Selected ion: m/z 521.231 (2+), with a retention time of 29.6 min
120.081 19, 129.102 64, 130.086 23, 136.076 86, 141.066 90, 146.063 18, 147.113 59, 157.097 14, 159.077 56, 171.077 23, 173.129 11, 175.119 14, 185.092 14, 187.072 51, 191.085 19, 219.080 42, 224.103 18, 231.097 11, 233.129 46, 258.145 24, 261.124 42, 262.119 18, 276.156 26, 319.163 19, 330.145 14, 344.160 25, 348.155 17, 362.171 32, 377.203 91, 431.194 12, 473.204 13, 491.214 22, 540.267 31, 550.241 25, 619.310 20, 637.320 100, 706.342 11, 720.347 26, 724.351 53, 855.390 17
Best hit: ADMSPYTEK, probability 99%
Modifications: none | Calculated monoisotopic mass: 1040.4485 Da | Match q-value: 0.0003 | Organism: Treponema denticola | Precursor neutral mass: 1040.447 Da
Fragment annotation: 129.102 y1-H2O; 130.086 y1-NH3; 136.076 Y immonium; 147.113 y1; 157.097 int(SP-CO); 159.077 a2; 185.092 int(SP); 187.072 b2; 191.085 int(MS-CO); 219.080 int(MS); 231.097 int(TE); 233.129 int(PY-CO); 258.145 y2-H2O; 261.124 int(PY); 276.156 y2; 319.163 y5^2; 330.145 int(SPY-H2O); 344.160 int(PYT-H2O); 348.155 int(SPY); 362.171 int(PYT); 377.203 y3; 491.214 int(PYTE); 540.267 y4; 619.310 y5-H2O; 637.320 y5; 706.342 y6-H2O; 724.351 y6; 855.390 y7

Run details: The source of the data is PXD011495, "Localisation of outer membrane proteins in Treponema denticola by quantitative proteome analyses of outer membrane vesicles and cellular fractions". Organism: Treponema denticola ATCC 35405. Recorded for this sample: strain: ATCC 35405. The digesting enzyme was trypsin. Tandem mass spectra were obtained on Q Exactive by means of HCD fragmentation.